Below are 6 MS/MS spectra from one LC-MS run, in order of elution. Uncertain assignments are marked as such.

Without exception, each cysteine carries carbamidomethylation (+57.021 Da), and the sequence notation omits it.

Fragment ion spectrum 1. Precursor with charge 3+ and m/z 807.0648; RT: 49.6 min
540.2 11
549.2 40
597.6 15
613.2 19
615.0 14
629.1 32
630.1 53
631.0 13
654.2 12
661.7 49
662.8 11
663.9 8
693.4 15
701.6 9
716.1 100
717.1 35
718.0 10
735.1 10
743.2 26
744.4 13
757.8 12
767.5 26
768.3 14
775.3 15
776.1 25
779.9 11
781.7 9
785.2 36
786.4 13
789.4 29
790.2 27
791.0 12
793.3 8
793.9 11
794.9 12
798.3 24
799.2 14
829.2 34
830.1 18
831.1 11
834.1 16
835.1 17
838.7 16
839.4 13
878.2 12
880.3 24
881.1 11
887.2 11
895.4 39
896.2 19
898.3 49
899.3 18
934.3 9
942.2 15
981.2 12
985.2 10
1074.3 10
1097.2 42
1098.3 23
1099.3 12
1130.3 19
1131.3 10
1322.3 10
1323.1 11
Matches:
  GYELEEIAEQEKDAALGNGGLGR (65%)
Peak identities: y_13++ (629.1), y_14++ or a_6+ (693.4), y_15++ (757.8), b_16++ (895.4), b_18++ (981.2)

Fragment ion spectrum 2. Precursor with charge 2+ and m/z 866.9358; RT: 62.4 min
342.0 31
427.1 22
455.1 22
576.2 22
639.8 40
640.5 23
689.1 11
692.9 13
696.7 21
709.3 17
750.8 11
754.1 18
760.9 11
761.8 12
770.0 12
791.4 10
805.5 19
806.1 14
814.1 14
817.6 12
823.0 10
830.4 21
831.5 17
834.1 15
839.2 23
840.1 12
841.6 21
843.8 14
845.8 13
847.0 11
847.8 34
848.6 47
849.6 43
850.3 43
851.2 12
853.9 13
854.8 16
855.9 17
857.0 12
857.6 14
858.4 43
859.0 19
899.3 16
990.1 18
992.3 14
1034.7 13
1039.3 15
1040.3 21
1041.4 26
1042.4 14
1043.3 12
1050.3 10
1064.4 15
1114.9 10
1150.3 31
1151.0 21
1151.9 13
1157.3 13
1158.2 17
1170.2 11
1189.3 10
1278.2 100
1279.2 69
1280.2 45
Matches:
  LIDIPMSNCIN(deam)SGIGK (85%)
Peak identities: b_3+ (342.0), a_4+ (427.1), b_4+ (455.1), y_6+ (576.2), y_12++ (639.8), y_7+ (689.1), y_10+ (1050.3), b_10+ (1157.3), y_12+ (1278.2), y_12+ 13C (1279.2)

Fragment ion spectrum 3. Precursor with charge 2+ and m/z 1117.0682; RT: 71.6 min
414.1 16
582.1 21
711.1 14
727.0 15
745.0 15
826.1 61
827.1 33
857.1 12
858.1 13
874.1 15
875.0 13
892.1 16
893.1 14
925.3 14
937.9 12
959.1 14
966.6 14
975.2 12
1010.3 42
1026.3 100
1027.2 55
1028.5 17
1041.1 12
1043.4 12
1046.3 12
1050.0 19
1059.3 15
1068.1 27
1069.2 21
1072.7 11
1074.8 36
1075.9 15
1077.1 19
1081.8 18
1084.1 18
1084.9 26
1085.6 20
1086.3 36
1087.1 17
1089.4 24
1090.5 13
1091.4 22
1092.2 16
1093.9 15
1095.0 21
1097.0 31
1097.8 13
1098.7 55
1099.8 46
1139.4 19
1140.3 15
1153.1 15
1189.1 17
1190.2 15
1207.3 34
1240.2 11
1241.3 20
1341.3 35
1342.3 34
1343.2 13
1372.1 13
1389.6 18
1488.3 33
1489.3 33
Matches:
  VDTNSN(deam)LFTTITVDEPAPGLK (50%)
  VDTN(deam)SNLFTTITVDEPAPGLK (45%)
The doubt is over which residue is modified.
Peak identities for the first candidate: y_4+ (414.1), y_6+ (582.1), y_7+ (711.1), b_7+ (745.0), y_8+ (826.1), y_8+ 13C (827.1), b_8-H2O+ (874.1), b_8+ (892.1), y_9+ (925.3), b_9-H2O+ (975.2), y_19++ (1010.3), y_10+ (1026.3), y_10+ 13C (1027.2), y_11+ (1139.4), y_11+ 13C (1140.3), b_11+ (1207.3), y_13+ (1341.3), y_13+ 13C (1342.3)

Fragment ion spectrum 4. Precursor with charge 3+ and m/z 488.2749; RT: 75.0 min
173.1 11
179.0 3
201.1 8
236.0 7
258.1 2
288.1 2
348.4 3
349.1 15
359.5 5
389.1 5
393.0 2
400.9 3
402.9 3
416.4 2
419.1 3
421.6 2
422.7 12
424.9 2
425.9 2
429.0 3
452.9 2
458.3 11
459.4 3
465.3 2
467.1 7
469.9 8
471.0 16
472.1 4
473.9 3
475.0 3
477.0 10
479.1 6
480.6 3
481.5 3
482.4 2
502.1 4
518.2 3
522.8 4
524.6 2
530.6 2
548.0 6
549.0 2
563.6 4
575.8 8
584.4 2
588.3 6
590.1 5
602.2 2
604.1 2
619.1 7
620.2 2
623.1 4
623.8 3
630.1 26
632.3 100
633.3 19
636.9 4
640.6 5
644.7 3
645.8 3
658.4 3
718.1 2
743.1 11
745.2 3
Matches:
  IQAAVYVVAEMIR (80%)
  NGRYGAVITDKIR (10%)
More than one sequence is compatible with the scan.
Peak identities for the first candidate: y_2+ (288.1), b_8++ (422.7), b_9++ (458.3), y_10++ (575.8)

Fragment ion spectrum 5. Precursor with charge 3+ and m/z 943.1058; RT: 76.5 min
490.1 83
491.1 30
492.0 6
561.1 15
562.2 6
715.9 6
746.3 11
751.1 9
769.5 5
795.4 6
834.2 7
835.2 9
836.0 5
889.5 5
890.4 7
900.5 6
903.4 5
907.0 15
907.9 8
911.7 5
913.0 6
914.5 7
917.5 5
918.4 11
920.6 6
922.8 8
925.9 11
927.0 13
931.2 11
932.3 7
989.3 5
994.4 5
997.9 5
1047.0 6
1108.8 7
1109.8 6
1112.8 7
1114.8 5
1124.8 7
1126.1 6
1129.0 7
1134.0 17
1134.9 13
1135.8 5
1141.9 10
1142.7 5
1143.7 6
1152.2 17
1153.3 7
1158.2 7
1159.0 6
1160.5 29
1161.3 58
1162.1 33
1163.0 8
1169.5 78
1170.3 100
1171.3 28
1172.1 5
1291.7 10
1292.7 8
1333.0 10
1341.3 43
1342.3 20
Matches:
  DQYSPDEPIISNASCTTNCLAPFVK (85%)
Peak identities: y_4+ (490.1), y_4+ 13C (491.1), y_5+ (561.1), y_5+ 13C (562.2), b_13++ (715.9), y_7+ (834.2), b_7+ or y_15++ (835.2), y_8-NH3+ or b_17-H2O++ (931.2), b_20++ (1134.0), b_21-H2O++ (1160.5), b_21++ (1169.5), b_23++ (1291.7), b_24++ (1341.3)

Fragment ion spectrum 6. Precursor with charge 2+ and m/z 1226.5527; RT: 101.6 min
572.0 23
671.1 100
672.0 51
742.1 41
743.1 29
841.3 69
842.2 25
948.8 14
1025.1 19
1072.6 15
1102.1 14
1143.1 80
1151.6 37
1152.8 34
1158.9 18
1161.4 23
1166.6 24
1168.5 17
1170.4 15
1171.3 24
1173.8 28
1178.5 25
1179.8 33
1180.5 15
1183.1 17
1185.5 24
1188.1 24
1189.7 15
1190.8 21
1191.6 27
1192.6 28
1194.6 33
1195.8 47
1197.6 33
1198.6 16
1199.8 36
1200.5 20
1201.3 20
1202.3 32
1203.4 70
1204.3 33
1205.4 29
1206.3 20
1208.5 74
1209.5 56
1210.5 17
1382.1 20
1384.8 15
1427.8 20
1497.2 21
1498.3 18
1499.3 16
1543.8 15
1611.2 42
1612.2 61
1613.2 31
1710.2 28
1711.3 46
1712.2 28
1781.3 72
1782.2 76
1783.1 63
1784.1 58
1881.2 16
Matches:
  DDVELVAVNDPFITTDYMTYM (25%)
Peak identities: b_5+ (572.0), b_6+ (671.1), b_6+ 13C (672.0), b_7+ (742.1), b_8+ (841.3), b_8+ 13C (842.2), y_8+ (1025.1), y_11+ (1382.1), y_12+ (1497.2), y_12+ 13C (1498.3), y_13+ (1611.2)

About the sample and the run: The digestion used trypsin. How were the ions fragmented? By CID. MS2 resolution: low (0.5 m/z tolerance).